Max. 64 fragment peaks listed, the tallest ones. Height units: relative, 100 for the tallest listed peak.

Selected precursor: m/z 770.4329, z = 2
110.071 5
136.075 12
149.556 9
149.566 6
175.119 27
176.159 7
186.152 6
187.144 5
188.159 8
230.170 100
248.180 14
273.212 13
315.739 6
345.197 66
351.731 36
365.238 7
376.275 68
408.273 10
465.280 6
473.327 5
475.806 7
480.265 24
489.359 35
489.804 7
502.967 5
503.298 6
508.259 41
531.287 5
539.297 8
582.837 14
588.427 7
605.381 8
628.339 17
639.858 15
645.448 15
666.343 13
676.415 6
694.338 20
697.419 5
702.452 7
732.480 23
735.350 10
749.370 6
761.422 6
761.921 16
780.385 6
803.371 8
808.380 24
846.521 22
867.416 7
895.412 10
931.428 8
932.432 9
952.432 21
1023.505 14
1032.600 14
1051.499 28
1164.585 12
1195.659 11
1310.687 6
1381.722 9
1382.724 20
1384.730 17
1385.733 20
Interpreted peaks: y1 (376.275), y2 (489.359), y3 (588.427), y4 (645.448), y5 (732.480), y6 (846.521), y7 (1032.600), y8 (1195.659), b1 (345.197), b2 (508.259), b3 (694.338), b4 (808.380), b5 (895.412), b6 (952.432), b7 (1051.499), b8 (1164.585), a2 (480.265), a3 (666.343), a4 (780.385), a5 (867.416), a7 (1023.505), precursor-H2O++ (761.422), precursor-NH3++ (761.921), immonium Y (136.075), intact tag (230.170)
Proposed peptide: (+229.16)-DYWNSGVIK(+229.16) (99%)
Mods: a TMT 6/10/11-plex tag on the N-terminus and a TMT 6/10/11-plex tag on K9
Error: +0.9 ppm
Explained intensity: 61%
Observed mass: 1538.851 Da
Order not shown by the fragments: none

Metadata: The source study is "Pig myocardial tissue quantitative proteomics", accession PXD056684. Sample organism: Sus scrofa domesticus. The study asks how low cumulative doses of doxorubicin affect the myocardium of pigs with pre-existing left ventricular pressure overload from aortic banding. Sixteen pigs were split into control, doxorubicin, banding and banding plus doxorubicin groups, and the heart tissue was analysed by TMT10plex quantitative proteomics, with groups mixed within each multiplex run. Recorded for this sample: strain: Large White; material: myocardial tissue. Peptides were produced with trypsin as the protease. For these measurements the instrument was Orbitrap Fusion and fragmentation was done by HCD.